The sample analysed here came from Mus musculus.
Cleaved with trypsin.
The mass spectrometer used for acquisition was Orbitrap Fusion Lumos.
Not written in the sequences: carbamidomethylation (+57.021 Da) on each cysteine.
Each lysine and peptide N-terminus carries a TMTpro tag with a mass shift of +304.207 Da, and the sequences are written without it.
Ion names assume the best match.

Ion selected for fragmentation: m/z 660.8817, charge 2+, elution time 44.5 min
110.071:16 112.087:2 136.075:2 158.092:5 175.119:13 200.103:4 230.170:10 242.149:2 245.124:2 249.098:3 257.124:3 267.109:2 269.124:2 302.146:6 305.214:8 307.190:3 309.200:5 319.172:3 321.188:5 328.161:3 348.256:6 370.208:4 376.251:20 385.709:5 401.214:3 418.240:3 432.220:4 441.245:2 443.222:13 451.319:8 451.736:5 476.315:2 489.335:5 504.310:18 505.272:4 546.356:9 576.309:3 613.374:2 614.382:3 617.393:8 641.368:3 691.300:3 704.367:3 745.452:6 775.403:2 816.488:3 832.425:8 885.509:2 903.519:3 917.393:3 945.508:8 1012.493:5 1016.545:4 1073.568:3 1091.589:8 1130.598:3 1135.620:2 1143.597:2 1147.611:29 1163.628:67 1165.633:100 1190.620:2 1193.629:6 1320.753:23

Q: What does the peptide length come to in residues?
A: Number of residues: 11.

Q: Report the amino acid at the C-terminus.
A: Arginine, symbol R.

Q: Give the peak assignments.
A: {"112.087": "R-NH3 immonium", "158.092": "y1-NH3", "175.119": "y1", "242.149": "int(LGA)", "245.124": "y2-NH3", "257.124": "int(GAQ)", "302.146": "y3-NH3", "305.214": "intact tag", "319.172": "y3", "328.161": "int(GAQA)", "348.256": "a1", "370.208": "int(LGAQ)", "376.251": "b1", "401.214": "y4-NH3", "418.240": "y4", "489.335": "b2", "505.272": "y5", "546.356": "b3", "576.309": "y6", "617.393": "b4", "704.367": "y7", "745.452": "b5", "775.403": "y8", "816.488": "b6", "832.425": "y9", "885.509": "b7-H2O", "903.519": "b7", "945.508": "y10", "1320.753": "precursor"}

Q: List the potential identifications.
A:
* ALGAQASVGSR (firm, 99%)

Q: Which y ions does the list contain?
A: y1, y3, y4, y5, y6, y7, y8, y9 and y10.